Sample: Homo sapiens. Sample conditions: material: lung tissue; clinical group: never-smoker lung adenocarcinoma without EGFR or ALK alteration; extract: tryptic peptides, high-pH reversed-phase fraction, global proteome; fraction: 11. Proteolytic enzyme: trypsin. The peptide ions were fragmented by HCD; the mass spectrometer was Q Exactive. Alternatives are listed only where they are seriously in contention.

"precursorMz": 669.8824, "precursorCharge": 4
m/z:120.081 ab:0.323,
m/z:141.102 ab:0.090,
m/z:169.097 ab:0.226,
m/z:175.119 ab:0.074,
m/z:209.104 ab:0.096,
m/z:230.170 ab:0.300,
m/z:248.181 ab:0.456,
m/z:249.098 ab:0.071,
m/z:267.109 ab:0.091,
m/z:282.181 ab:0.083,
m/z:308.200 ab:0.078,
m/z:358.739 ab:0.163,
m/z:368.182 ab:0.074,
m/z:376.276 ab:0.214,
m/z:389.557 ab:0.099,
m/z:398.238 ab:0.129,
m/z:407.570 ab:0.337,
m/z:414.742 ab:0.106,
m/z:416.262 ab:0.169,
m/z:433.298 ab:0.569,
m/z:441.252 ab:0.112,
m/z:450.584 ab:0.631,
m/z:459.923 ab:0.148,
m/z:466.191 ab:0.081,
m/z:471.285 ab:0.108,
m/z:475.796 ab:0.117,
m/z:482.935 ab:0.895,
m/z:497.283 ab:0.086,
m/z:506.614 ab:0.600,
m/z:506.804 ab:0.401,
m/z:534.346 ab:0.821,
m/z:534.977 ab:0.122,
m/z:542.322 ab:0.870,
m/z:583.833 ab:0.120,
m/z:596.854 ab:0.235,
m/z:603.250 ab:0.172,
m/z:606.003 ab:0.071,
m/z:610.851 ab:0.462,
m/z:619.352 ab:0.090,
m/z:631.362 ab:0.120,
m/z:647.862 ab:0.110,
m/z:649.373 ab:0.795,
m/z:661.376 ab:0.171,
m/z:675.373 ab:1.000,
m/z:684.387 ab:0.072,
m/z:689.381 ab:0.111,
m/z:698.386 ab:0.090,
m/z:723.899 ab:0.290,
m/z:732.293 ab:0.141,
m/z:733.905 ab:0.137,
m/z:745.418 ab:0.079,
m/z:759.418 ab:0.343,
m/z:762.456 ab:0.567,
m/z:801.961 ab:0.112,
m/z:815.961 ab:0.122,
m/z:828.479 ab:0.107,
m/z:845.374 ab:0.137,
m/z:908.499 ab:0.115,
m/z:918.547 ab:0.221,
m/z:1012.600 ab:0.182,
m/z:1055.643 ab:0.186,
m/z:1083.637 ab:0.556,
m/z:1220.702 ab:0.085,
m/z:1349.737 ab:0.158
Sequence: [+229.1629]-RLEAELAAHEPAIQGVLDTGK[+229.1629] [99%]
Formula: C112[13C]8H200N30[15N]2O36 | Error: -0.3 ppm | Explained intensity: 76% | Cleavages seen: 16 of 20 | Species: Homo sapiens | Measured neutral mass: 2675.500 Da
Assigned peaks: 376.28 (y1) | 433.30 (y2) | 534.35 (y3) | 649.37 (y4) | 762.46 (y5) | 918.55 (y7) | 828.48 (b5) | 414.74 (b5 2+) | 471.29 (b6 2+) | 1012.60 (b7) | 506.80 (b7 2+) | 1083.64 (b8) | 542.32 (b8 2+) | 1220.70 (b9) | 610.85 (b9 2+) | 407.57 (b9 3+) | 1349.74 (b10) | 675.37 (b10 2+) | 450.58 (b10 3+) | 723.90 (b11 2+) | 482.94 (b11 3+) | 759.42 (b12 2+) | 506.61 (b12 3+) | 815.96 (b13 2+) | 908.50 (b15 2+) | 606.00 (b15 3+) | 631.36 (y4-H2O) | 1055.64 (a8) | 141.10 (int(PA-CO)) | 169.10 (int(PA)) | 209.10 (int(AH)) | 249.10 (int(HE-H2O)) | 267.11 (int(HE)) | 282.18 (int(PAI)) | 398.24 (int(IQGV)) | 230.17 (intact tag)